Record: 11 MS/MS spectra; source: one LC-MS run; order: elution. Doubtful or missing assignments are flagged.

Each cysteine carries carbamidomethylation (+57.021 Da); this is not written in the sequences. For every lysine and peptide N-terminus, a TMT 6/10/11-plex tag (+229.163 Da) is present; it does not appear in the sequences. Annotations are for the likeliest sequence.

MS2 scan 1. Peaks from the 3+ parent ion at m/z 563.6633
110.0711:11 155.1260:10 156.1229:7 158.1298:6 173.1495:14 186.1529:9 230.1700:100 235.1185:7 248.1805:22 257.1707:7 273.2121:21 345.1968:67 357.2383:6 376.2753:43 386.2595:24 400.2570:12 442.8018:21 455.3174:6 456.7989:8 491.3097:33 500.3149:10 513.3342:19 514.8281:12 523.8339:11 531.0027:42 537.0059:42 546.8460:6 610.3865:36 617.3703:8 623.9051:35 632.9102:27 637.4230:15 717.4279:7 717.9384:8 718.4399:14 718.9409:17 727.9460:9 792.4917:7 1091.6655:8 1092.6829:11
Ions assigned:
- 376.2753: y(1) +K
- 513.3342: y(2) +H
- 257.1707: y(2)++
- 610.3865: y(3) +P
- 345.1968: b(1) +D
- 400.2570: b(3)++ +PK
- 456.7989: b(4)++ +L
- 792.4917: y(5)-H3PO4
- 623.9051: y(7)-H3PO4++
- 491.3097: b(5)-H3PO4++
- 531.0027: precursor-H3PO4+++
- 235.1185: int(PH)
- 455.3174: int(PK)
- 110.0711: Imm-H
- 230.1700: intact tag
Top candidate: DPKLS(ph)PHK
Reliability: very high
Modifications: phosphorylation on S5 | Precursor error: +2.9 ppm | Explained intensity: 56% | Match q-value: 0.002 | From protein: Immortalization up-regulated protein (IMUP, Q9GZP8)

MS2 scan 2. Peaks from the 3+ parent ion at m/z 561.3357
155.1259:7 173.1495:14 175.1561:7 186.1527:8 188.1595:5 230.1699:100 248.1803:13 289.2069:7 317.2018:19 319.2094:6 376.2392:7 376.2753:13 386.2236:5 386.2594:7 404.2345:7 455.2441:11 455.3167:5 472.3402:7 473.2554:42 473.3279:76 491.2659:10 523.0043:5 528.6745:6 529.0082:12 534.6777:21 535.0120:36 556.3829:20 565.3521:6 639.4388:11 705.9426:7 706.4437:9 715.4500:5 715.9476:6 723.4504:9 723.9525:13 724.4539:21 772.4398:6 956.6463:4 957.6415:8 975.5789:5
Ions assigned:
- 376.2753: y(1) +K
- 473.3279: y(2) +P
- 472.3402: y(4)++ +LK
- 556.3829: y(6)++ +PA
- 317.2018: b(1) +S
- 404.2345: b(2) +S
- 455.3167: y(2)-H2O
- 386.2236: b(2)-H2O
- 473.2554: b(3)-H3PO4
- 289.2069: a(1)
- 376.2392: a(2)
- 528.6745: precursor-H3PO4+++
- 639.4388: int(PALK)
- 230.1699: intact tag
Top candidate: SSS(ph)PALKPK
Reliability: very high
Modifications: phosphorylation on S3 | Precursor error: +4.1 ppm | Explained intensity: 56% | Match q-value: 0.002 | From protein: Uncharacterized protein C6orf132 (C6orf132, Q5T0Z8)

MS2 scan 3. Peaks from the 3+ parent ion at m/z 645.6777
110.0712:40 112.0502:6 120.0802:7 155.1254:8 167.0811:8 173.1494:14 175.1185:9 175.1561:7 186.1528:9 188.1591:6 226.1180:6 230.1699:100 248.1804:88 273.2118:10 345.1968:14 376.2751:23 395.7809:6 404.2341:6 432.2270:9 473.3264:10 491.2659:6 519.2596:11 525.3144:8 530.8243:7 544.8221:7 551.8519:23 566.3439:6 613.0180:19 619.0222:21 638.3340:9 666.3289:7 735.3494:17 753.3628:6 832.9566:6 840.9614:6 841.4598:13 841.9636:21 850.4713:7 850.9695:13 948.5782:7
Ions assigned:
- 376.2751: y(1) +K
- 395.7809: y(3)++ +GK
- 551.8519: y(6)++ +PNT
- 345.1968: b(1) +D
- 432.2270: b(2) +S
- 519.2596: b(3) +S
- 666.3289: b(4) +F
- 735.3494: b(5)-H3PO4
- 404.2341: a(2)
- 491.2659: a(3)
- 638.3340: a(4)
- 613.0180: precursor-H3PO4+++
- 120.0802: Imm-F
- 230.1699: intact tag
Top candidate: DSSFS(ph)PNTGKK
Reliability: high
Modifications: phosphorylation on S5 | Precursor error: -0.3 ppm | Explained intensity: 42% | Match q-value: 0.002 | From protein: Non-selective voltage-gated ion channel VDAC1 (VDAC1, P21796)

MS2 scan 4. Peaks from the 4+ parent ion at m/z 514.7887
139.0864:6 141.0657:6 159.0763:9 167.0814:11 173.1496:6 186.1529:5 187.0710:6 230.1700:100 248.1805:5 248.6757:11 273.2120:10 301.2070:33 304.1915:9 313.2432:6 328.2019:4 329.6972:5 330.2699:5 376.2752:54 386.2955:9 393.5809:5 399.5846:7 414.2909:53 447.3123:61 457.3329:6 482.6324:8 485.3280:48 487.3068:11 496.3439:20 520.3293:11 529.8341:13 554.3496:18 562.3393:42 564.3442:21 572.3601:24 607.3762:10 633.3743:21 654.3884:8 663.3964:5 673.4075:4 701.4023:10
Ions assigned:
- 376.2752: y(1) +K
- 447.3123: y(2) +A
- 562.3393: y(3) +D
- 633.3743: y(4) +A
- 301.2070: b(1) +A
- 414.2909: b(2) +L
- 485.3280: b(3) +A
- 572.3601: b(4) +S
- 701.4023: b(5) +E
- 529.8341: b(6)++ +K
- 554.3496: b(4)-H2O
- 564.3442: b(7)-H3PO4++
- 663.3964: b(9)-H3PO4++
- 273.2120: a(1)
- 386.2955: a(2)
- 457.3329: a(3)
- 673.4075: a(5)
- 141.0657: int(AS-H2O)
- 159.0763: int(AS)
- 187.0710: int(AD)
- 487.3068: int(EK)
- 230.1700: intact tag
Top candidate: ALASEKS(ph)PTADAK
Reliability: very high
Modifications: phosphorylation on S7 | Precursor error: +1.7 ppm | Explained intensity: 80% | From protein: Ladinin-1 (LAD1, O00515)

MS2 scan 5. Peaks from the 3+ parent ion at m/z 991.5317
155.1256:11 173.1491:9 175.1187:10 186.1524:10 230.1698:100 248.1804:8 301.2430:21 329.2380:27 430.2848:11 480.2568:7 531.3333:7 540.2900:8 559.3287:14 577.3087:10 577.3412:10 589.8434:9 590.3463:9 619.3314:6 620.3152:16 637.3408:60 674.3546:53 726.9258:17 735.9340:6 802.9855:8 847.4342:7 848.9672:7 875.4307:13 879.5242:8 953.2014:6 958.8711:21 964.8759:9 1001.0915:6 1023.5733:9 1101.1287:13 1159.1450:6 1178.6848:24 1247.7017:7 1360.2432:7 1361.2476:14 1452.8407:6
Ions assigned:
- 175.1187: y(1) +R
- 540.2900: y(5)
- 637.3408: y(6) +P
- 1178.6848: y(9) +PSK
- 589.8434: y(9)++
- 329.2380: b(1) +V
- 430.2848: b(2) +T
- 559.3287: b(3) +E
- 674.3546: b(4) +N(deam)
- 620.3152: y(6)-NH3
- 1247.7017: y(10)-H2O
- 802.9855: y(11)-H2O++
- 1001.0915: y(15)-NH3++
- 1101.1287: y(18)-H3PO4++
- 848.9672: b(13)-H3PO4++
- 301.2430: a(1)
- 531.3333: a(3)
- 958.8711: precursor-H3PO4+++
- 230.1698: intact tag
- 590.3463: y(9)++ isotope
Top candidate: VTEN(deam)GGS(ph)PQGIKSPSKPPGPNR
Reliability: high
Modifications: deamidation on N4 and phosphorylation on S7 | Precursor error: -0.1 ppm | Explained intensity: 70% | From protein: Ras-responsive element-binding protein 1 (RREB1, Q92766)

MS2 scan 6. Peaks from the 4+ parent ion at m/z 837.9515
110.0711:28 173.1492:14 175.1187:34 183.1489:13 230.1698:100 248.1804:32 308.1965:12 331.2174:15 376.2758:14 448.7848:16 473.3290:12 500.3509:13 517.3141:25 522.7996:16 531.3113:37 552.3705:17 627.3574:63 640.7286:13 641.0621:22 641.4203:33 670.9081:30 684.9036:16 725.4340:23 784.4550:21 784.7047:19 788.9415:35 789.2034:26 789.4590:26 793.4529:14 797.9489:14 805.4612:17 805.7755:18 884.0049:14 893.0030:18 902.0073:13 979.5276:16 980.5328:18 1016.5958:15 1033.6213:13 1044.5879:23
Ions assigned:
- 175.1187: y(1) +R
- 627.3574: y(5)
- 531.3113: b(7)++
- 684.9036: b(10)++ +PPI
- 640.7286: b(13)+++ +PPK
- 979.5276: y(9)-H3PO4
- 1044.5879: b(7)-NH3
- 522.7996: b(7)-NH3++
- 308.1965: int(PPI)
- 552.3705: int(PPK)
- 110.0711: Imm-H
- 230.1698: intact tag
- 641.0621: b(13)+++ isotope
- 980.5328: y(9)-H3PO4 isotope
Top candidate: RREPGVHPPIPPKPSS(ph)PVSS(ph)PNQLR with an M+1 precursor
Reliability: very low
Other candidates: RREPGVHPPIPPKPS(ph)SPVSS(ph)PNQLR with an M+1 precursor (very low); RREPGVHPPIPPKPSS(ph)PVS(ph)SPNQLR with an M+1 precursor (very low)
The doubt is over which residue is modified.

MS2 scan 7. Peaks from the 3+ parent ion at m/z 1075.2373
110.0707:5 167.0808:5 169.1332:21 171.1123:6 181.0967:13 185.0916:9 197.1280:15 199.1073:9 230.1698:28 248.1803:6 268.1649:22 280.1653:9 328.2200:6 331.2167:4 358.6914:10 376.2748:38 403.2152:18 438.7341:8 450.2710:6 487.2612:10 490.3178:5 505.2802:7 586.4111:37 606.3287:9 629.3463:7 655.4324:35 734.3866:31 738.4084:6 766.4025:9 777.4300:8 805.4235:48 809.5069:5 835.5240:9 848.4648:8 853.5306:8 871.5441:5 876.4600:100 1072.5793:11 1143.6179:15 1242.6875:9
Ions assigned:
- 376.2748: y(1) +K
- 586.4111: y(3) +PI
- 331.2167: b(1) +T
- 505.2802: b(3) +SS
- 606.3287: b(4) +T
- 734.3866: b(5) +Q
- 805.4235: b(6) +A
- 876.4600: b(7) +A
- 1072.5793: b(9) +PV
- 1143.6179: b(10) +A
- 1242.6875: b(11) +V
- 655.4324: y(4)-H3PO4
- 328.2200: y(4)-H3PO4++
- 853.5306: y(6)-H3PO4
- 777.4300: a(6)
- 848.4648: a(7)
- 169.1332: int(PV-CO)
- 171.1123: int(VA)
- 181.0967: int(TP-H2O)
- 197.1280: int(PV)
- 199.1073: int(TP)
- 268.1649: int(APV)
- 230.1698: intact tag
Top candidate: TSSTQAAPVAVTTPTVSSGQATPTS(ph)PIK
Reliability: moderate
Other candidates: TSSTQAAPVAVTTPTVSSGQAT(ph)PTSPIK (very low); TSSTQAAPVAVTT(ph)PTVSSGQATPTSPIK (very low)
The doubt is over which residue is modified.
From protein: Protein phosphatase 1 regulatory subunit 12A (PPP1R12A, O14974)

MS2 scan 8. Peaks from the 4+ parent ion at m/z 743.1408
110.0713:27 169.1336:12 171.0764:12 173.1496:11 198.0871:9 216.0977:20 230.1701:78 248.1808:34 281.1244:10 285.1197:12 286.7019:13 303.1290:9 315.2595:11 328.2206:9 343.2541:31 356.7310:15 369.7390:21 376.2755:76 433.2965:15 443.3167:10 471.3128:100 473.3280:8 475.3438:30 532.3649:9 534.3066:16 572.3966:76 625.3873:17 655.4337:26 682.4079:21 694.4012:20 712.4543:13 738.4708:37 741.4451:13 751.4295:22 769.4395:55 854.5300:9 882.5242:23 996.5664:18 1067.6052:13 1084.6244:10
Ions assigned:
- 376.2755: y(1) +K
- 475.3438: y(2) +V
- 572.3966: y(3) +P
- 286.7019: y(3)++
- 343.2541: b(1) +L
- 471.3128: b(2) +Q
- 625.3873: b(4) +PG
- 682.4079: b(5) +G
- 769.4395: b(6) +S
- 882.5242: b(7) +L
- 996.5664: b(8) +N
- 1067.6052: b(9) +A
- 655.4337: y(4)-H3PO4
- 328.2206: y(4)-H3PO4++
- 694.4012: y(12)-H3PO4++
- 751.4295: b(6)-H2O
- 315.2595: a(1)
- 443.3167: a(2)
- 741.4451: a(6)
- 854.5300: a(7)
- 198.0871: int(NT-H2O)
- 216.0977: int(NT)
- 285.1197: int(NTS-H2O)
- 303.1290: int(NTS)
- 230.1701: intact tag
Top candidate: LQPGGSLNANTSNTIASTSATT(ph)PVK with an M+1 precursor
Reliability: high
Modifications: phosphorylation on T22 | Explained intensity: 74% | From protein: Sciellin (SCEL, O95171)

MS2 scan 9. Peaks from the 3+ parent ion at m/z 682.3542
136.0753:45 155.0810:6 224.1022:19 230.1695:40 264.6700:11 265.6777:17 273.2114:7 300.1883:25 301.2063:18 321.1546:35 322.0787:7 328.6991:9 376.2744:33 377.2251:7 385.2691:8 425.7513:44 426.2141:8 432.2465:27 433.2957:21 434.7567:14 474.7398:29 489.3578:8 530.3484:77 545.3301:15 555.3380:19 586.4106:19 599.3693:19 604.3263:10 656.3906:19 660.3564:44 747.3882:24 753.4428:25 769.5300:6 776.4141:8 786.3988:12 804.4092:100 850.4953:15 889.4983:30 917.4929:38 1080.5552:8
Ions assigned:
- 376.2744: y(1) +K
- 433.2957: y(2) +G
- 530.3484: y(3) +P
- 265.6777: y(3)++
- 426.2141: y(6)++ +PGS(ph)
- 474.7398: y(7)++ +P
- 301.2063: b(1) +A
- 599.3693: y(4)-H3PO4
- 300.1883: y(4)-H3PO4++
- 656.3906: y(5)-H3PO4
- 328.6991: y(5)-H3PO4++
- 753.4428: y(6)-H3PO4
- 377.2251: y(6)-H3PO4++
- 850.4953: y(7)-H3PO4
- 425.7513: y(7)-H3PO4++
- 273.2114: a(1)
- 155.0810: int(PG)
- 322.0787: int(PGS(ph))
- 136.0753: Imm-Y
- 230.1695: intact tag
Top candidate: AM(ox)LDSGIYPPGS(ph)PGK with an M+1 precursor
Reliability: very low

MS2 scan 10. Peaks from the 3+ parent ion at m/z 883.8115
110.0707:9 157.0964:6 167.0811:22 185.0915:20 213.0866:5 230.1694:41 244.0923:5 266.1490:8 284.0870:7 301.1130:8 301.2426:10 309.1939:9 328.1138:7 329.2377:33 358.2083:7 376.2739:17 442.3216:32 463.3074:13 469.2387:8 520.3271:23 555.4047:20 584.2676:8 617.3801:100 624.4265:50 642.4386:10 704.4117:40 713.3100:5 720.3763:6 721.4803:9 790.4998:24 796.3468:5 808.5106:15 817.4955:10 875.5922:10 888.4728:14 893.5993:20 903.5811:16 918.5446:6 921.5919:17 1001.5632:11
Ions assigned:
- 376.2739: y(1) +K
- 463.3074: y(2) +S
- 520.3271: y(3) +G
- 617.3801: y(4) +P
- 309.1939: y(4)++
- 704.4117: y(5) +S
- 817.4955: y(6) +L
- 918.5446: y(7) +T
- 329.2377: b(1) +V
- 442.3216: b(2) +L
- 555.4047: b(3) +L
- 624.4265: b(4)-H3PO4
- 721.4803: b(5)-H3PO4
- 808.5106: b(6)-H3PO4
- 888.4728: b(6)-H2O
- 921.5919: b(7)-H3PO4
- 1001.5632: b(7)-H2O
- 301.2426: a(1)
- 157.0964: int(VG)
- 167.0811: int(PS-H2O)
- 185.0915: int(PS)
- 244.0923: int(QD)
- 301.1130: int(GQD)
- 469.2387: int(PSVGQ)
- 584.2676: int(PSVGQD)
- 230.1694: intact tag
Top candidate: VLLS(ph)PSIPSVGQDQTLSPGSK with an M+1 precursor
Reliability: high
Other candidates: VLLSPS(ph)IPSVGQDQTLSPGSK with an M+1 precursor (very low)
The doubt is over which residue is modified.
Modifications: phosphorylation on S4 | Explained intensity: 80% | From protein: Apoptosis-stimulating of p53 protein 2 (TP53BP2, Q13625)

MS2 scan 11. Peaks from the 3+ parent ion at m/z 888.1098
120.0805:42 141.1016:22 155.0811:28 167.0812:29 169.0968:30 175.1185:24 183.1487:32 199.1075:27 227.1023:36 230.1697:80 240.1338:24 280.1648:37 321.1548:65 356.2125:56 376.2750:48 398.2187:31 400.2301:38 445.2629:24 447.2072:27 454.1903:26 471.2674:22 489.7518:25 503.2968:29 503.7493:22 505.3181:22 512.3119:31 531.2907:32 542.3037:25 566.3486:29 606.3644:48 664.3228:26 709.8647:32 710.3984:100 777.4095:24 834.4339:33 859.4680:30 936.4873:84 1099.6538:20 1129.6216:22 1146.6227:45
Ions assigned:
- 175.1185: y(1) +R
- 400.2301: y(4) +PAG
- 471.2674: y(5) +A
- 542.3037: y(6) +A
- 710.3984: y(8) +PA
- 936.4873: y(10) +PE
- 1146.6227: y(12) +PL
- 447.2072: b(6)++
- 503.7493: b(7)++ +I
- 512.3119: b(3)-H3PO4
- 398.2187: b(6)-H3PO4++
- 709.8647: b(11)-H3PO4++
- 240.1338: int(PAA)
- 120.0805: Imm-F
- 230.1697: intact tag
Top candidate: RGS(ph)GPEIFTFDPLPEPAAAPAGR
Reliability: high
Modifications: phosphorylation on S3 | Precursor error: -3.0 ppm | Explained intensity: 44% | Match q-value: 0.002 | From protein: Radiation-inducible immediate-early gene IEX-1 (IER3, P46695)

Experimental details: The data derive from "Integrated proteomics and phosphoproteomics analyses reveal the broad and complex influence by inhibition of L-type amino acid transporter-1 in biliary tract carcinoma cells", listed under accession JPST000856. Sample source (organism): Homo sapiens. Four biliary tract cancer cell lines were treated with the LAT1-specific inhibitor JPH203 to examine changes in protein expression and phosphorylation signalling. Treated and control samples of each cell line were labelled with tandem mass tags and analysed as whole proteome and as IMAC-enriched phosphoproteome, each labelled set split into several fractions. Sample details: strain: HuCCT1; material: biliary tract cancer cells; extract: IMAC phosphopeptide enrichment. Peptides were produced with trypsin as the protease. Mass spectrometer: Q Exactive.